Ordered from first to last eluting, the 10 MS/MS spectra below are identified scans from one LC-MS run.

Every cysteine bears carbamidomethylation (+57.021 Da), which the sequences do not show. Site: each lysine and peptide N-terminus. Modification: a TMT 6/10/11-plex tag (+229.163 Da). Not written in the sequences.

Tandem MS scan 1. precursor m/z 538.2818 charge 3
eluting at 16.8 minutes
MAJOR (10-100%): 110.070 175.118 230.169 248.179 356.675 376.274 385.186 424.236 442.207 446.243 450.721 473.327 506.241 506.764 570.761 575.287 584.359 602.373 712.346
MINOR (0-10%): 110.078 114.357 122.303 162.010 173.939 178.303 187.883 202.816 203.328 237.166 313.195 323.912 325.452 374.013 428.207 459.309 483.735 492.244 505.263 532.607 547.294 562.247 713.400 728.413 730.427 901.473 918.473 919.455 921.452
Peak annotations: {"y1 +K": 376.274, "y2 +P": 473.327, "y2^2": 237.166, "y3 +E": 602.373, "y4 +Q": 730.427, "y9^3": 428.207, "b2 +TD": 446.243, "b3 +E": 575.287, "b4 +H": 712.346, "b4^2": 356.675, "b5^2 +G": 385.186, "b6^2 +N": 442.207, "b7^2 +Q": 506.241, "b8^2 +E": 570.761, "y3-18": 584.359, "y4-17": 713.400, "b8-17^2": 562.247, "a3": 547.294, "precursor-17^3": 532.607, "immonium H": 110.070, "whole tag": 230.169}
Best match: TDEHGNQEPK [99%]
PTMs: only the fixed ones | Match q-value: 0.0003 | Source protein: Zinc finger protein 281 (Znf281, Q99LI5) | Protein positions: 202-211

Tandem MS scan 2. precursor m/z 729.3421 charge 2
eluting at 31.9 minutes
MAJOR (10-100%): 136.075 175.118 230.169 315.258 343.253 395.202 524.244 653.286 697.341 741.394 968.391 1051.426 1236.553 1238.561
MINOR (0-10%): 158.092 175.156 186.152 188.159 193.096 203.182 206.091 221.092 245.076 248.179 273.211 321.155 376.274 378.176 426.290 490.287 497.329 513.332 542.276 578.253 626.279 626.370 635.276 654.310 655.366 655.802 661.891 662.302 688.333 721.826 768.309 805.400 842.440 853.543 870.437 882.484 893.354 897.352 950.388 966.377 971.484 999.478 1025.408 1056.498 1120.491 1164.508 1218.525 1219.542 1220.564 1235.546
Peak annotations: {"y1 +R": 175.118, "y3 +GY": 395.202, "y4 +E": 524.244, "y5 +E": 653.286, "y6 +D": 768.309, "y7 +E": 897.352, "y8 +A": 968.391, "b1 +L": 343.253, "b2 +M(ox)": 490.287, "b5 +AED": 805.400, "b8 +EEG": 1120.491, "y1-17": 158.092, "y2-17": 321.155, "y3-17": 378.176, "y5-18": 635.276, "y8-18": 950.388, "y9-64": 1051.426, "b2-64": 426.290, "b3-64": 497.329, "b4-64": 626.370, "b5-64": 741.394, "b6-64": 870.437, "b7-64": 999.478, "b8-64": 1056.498, "a1": 315.258, "precursor-64^2": 697.341, "immonium Y": 136.075, "whole tag": 230.169}
Best match: LM(ox)AEDEEGYR [99%]
PTMs: oxidation on M2 | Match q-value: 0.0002

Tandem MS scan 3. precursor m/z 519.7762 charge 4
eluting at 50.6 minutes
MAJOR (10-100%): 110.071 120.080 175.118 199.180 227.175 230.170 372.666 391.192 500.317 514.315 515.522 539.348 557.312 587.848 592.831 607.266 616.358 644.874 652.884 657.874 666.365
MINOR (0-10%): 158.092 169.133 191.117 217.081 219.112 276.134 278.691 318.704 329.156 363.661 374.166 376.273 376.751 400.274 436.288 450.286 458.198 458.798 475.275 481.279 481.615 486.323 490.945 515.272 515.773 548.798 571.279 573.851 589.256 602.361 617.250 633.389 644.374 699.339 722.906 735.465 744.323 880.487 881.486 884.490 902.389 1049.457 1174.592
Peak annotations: {"y1 +R": 175.118, "y3 +SE": 391.192, "y5 +SE": 607.266, "y6 +H": 744.323, "y6^2": 372.666, "y8 +GT": 902.389, "y9 +F": 1049.457, "b2 +GL": 400.274, "b3^2 +R": 278.691, "b5^2 +PV": 376.751, "b6^2 +F": 450.286, "b7^2 +Q": 514.315, "b8^2 +F": 587.848, "b9^2 +G": 616.358, "y1-17": 158.092, "y3-17": 374.166, "y6-18^2": 363.661, "b3-17": 539.348, "b4-17^2": 318.704, "b5-17": 735.465, "b10-18^2": 657.874, "precursor-18^4": 515.272, "precursor-17^4": 515.522, "internal SE": 217.081, "internal FQ": 276.134, "immonium H": 110.071, "immonium F": 120.080, "whole tag": 230.170, "precursor-17^4 isotope": 515.773}
Best match: GLRPVFQFGTHSESER [99%]
PTMs: only the fixed ones | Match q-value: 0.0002 | Source protein: Lipid scramblase CLPTM1L (Clptm1l, Q8BXA5) | Protein positions: 377-392

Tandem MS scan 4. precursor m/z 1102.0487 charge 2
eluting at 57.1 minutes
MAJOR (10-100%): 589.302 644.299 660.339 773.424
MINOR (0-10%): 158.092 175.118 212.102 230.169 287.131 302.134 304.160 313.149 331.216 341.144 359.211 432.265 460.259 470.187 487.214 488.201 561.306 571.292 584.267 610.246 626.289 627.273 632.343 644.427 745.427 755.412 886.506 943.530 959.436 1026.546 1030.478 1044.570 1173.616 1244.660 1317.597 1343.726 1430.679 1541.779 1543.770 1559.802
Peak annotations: {"y1 +R": 175.118, "y2 +E": 304.160, "y6": 644.299, "y9 +VTD": 959.436, "y10 +A": 1030.478, "y13 +GTE": 1317.597, "y14 +L": 1430.679, "y15 +I": 1543.770, "b1 +E": 359.211, "b2 +T": 460.259, "b3 +E": 589.302, "b4 +A": 660.339, "b5 +I": 773.424, "b6 +L": 886.506, "b7 +G": 943.530, "b8 +T": 1044.570, "b9 +E": 1173.616, "b10 +A": 1244.660, "b11 +V": 1343.726, "b13 +TD": 1559.802, "y1-17": 158.092, "y2-17": 287.131, "y6-18": 626.289, "y6-17": 627.273, "b3-18": 571.292, "b5-18": 755.412, "b13-18": 1541.779, "a1": 331.216, "a2": 432.265, "a3": 561.306, "a4": 632.343, "a5": 745.427, "internal PGG": 212.102, "internal TEA": 302.134, "internal PGGE": 341.144, "internal PGGEE": 470.187, "whole tag": 230.169}
Best match: ETEAILGTEAVTDPGGEER [99%]
PTMs: only the fixed ones | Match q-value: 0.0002 | Source protein: pre-rRNA 2'-O-ribose RNA methyltransferase FTSJ3 (Ftsj3, Q9DBE9) | Protein positions: 586-604

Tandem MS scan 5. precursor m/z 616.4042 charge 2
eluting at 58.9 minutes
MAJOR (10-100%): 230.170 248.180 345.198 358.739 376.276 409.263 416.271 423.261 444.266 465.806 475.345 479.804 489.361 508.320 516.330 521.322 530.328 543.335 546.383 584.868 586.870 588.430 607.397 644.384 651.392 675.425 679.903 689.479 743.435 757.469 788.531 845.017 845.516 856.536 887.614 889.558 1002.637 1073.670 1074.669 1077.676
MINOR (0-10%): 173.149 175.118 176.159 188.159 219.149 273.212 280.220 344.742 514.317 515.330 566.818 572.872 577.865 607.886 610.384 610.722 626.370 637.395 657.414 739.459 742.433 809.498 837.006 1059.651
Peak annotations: {"y1 +K": 376.276, "y2 +V": 475.345, "y3 +L": 588.430, "y4 +T": 689.479, "y6 +VV": 887.614, "b1 +D": 345.198, "b2 +V": 444.266, "b3 +V": 543.335, "b4 +T": 644.384, "b5 +L": 757.469, "b6 +V": 856.536, "b4-18": 626.370, "b5-18": 739.459, "a2": 416.271, "precursor-18^2": 607.397, "whole tag": 230.170}
Best match: DVVTLVK [99%]
PTMs: only the fixed ones | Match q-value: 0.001
Likely interfering peptide: KEELTLEGIK/3 at m/z 616.39, with y2 489.361, y3 546.383, y4 675.425, b3 845.516, y6 889.558, y7 1002.637, b5 1059.651

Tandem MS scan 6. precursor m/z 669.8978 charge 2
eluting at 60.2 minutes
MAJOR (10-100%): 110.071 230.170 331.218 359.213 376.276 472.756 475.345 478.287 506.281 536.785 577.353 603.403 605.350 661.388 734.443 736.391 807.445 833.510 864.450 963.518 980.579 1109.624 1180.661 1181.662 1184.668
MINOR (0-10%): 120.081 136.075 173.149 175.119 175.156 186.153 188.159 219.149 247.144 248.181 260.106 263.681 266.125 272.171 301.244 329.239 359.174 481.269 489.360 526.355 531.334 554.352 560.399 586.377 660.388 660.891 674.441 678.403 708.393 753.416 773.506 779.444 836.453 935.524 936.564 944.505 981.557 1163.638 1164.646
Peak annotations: {"y1 +K": 376.276, "y2 +V": 475.345, "y3 +Q": 603.403, "y4 +M": 734.443, "y5 +V": 833.510, "y6 +F": 980.579, "b1 +E": 359.213, "b2 +F": 506.281, "b3 +V": 605.350, "b4 +M": 736.391, "b5 +Q": 864.450, "b6 +V": 963.518, "y3-17": 586.377, "a1": 331.218, "a2": 478.287, "a3": 577.353, "a4": 708.393, "a5": 836.453, "a6": 935.524, "precursor-18^2": 660.891, "precursor-17^2": 661.388, "internal FV-28": 219.149, "internal FV": 247.144, "internal MQ": 260.106, "internal VMQ": 359.174, "immonium F": 120.081, "whole tag": 230.170}
Best match: EFVMQVK [99%]
PTMs: only the fixed ones | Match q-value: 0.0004
Likely interfering peptide: VTTFEHQYVNAIK/3 at m/z 670.05, with y2 489.360, b3 531.334, y3 560.399, y4 674.441, b4 678.403, y5 773.506, b5 807.445, b6 944.505

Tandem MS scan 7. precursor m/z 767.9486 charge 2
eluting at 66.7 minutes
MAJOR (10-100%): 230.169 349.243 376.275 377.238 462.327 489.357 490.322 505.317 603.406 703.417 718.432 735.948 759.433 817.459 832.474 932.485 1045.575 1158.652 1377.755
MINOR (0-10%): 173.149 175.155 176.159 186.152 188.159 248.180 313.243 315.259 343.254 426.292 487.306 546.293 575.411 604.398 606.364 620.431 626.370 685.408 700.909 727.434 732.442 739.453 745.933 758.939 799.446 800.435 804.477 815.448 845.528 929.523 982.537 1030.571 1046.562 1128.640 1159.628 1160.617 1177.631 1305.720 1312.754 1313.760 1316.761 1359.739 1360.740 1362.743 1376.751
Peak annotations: {"y1 +K": 376.275, "y2 +E": 505.317, "y3 +T": 606.364, "y4 +P": 703.417, "y5 +N": 817.459, "y6 +D": 932.485, "y7 +I": 1045.575, "y8 +L": 1158.652, "b1 +F": 377.238, "b2 +L": 490.322, "b3 +I": 603.406, "b4 +D": 718.432, "b5 +N": 832.474, "b6 +P": 929.523, "b7 +T": 1030.571, "y2-18": 487.306, "y4-18": 685.408, "y5-18": 799.446, "y5-17": 800.435, "b5-17": 815.448, "a1": 349.243, "a2": 462.327, "a3": 575.411, "a5": 804.477, "precursor-18^2": 758.939, "precursor-17^2": 759.433, "whole tag": 230.169}
Best match: FLIDNPTEK [99%]
PTMs: only the fixed ones | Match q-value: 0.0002 | Source protein: Cleavage and polyadenylation specificity factor subunit 2 (Cpsf2, O35218) | Protein positions: 367-375

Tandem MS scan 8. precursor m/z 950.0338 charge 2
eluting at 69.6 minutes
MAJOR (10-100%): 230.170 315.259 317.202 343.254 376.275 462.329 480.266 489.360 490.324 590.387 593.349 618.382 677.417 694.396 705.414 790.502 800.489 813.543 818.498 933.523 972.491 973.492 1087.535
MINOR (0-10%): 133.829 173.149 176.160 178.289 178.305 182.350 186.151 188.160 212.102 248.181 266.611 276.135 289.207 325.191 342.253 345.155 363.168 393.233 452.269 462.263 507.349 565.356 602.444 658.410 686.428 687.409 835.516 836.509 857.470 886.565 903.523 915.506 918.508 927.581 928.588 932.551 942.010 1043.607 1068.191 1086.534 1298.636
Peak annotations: {"y1 +K": 376.275, "y2 +L": 489.360, "y3 +I": 602.444, "y5 +PN": 813.543, "y6 +N": 927.581, "b1 +S": 317.202, "b2 +Y": 480.266, "b3 +L": 593.349, "b4 +T": 694.396, "b5 +Y": 857.470, "b6 +D": 972.491, "b7 +N": 1086.534, "a1": 289.207, "a2": 452.269, "a3": 565.356, "whole tag": 230.170, "y6 isotope": 928.588, "b6 isotope": 973.492, "b7 isotope": 1087.535}
Best match: SYLTYDNPNILK [99%]
PTMs: only the fixed ones | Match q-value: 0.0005 | Source protein: Pikachurin (Egflam, Q4VBE4) | Protein positions: 844-855

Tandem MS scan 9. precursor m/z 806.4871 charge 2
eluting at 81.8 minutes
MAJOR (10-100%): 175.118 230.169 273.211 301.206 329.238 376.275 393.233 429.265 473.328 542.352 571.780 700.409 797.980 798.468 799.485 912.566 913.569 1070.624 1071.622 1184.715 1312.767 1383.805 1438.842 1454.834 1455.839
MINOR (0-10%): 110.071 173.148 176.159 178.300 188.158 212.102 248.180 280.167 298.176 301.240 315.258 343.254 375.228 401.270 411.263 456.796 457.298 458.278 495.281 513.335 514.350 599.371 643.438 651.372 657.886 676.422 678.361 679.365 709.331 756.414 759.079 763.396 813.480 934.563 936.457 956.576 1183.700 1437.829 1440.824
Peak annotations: {"y1 +R": 175.118, "y7": 813.480, "y10 +GTV": 1070.624, "y11 +I": 1183.700, "b1 +A": 301.206, "b2 +Q": 429.265, "b3 +I": 542.352, "b4 +G": 599.371, "b5 +T": 700.409, "b6 +V": 799.485, "b7 +L": 912.566, "a1": 273.211, "a2": 401.270, "a3": 514.350, "internal LPS-18": 280.167, "internal LPS": 298.176, "whole tag": 230.169, "b7 isotope": 913.569}
Best match: AQIGTVLPSLIDR [99%]
PTMs: only the fixed ones | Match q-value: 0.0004

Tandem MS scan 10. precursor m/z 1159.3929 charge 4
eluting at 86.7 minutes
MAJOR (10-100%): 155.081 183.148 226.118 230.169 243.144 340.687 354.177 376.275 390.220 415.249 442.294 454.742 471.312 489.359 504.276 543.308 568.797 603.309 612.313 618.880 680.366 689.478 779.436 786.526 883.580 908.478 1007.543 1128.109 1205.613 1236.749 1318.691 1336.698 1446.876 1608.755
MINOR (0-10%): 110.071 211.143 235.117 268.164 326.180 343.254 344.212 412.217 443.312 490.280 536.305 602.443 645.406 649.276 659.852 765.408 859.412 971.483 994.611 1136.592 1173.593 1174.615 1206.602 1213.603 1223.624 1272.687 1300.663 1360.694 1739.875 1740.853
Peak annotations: {"y1 +K": 376.275, "y2 +L": 489.359, "y3 +I": 602.443, "y4 +S": 689.478, "y5 +P": 786.526, "y6 +P": 883.580, "y6^2": 442.294, "y10": 1236.749, "y10^2": 618.880, "y12 +PL": 1446.876, "b1 +N": 344.212, "b2 +A": 415.249, "b3 +Q": 543.308, "b4 +H": 680.366, "b4^2": 340.687, "b5 +V": 779.436, "b5^2": 390.220, "b6 +E": 908.478, "b6^2": 454.742, "b7 +V": 1007.543, "b7^2": 504.276, "b8 +E": 1136.592, "b8^2": 568.797, "b9 +S": 1223.624, "b9^2": 612.313, "b10 +I": 1336.698, "y7-17": 994.611, "b9-18": 1205.613, "b9-17": 1206.602, "b9-18^2": 603.309, "b10-18": 1318.691, "b10-18^2": 659.852, "b12-17^2": 765.408, "internal PG": 155.081, "internal IP-28": 183.148, "internal IP": 211.143, "internal QP": 226.118, "internal PH": 235.117, "internal LPG": 268.164, "internal PGAQ": 354.177, "internal PSNI": 412.217, "internal PDMPHA": 649.276, "immonium H": 110.071, "whole tag": 230.169}
Best match: NAQHVEVESIPLPDMPHAPSNILIQDIPLPGAQPPSILK [90%]
PTMs: only the fixed ones | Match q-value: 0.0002

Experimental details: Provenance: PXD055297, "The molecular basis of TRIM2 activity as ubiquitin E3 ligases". Species in the dataset: Homo sapiens and Mus musculus. The sample: method: TMT isobaric labelling, high pH reversed-phase fractionation, nanoLC-MS/MS DDA; fraction: fraction 3. The peptides come from proteins digested with trypsin. Frag. method: HCD.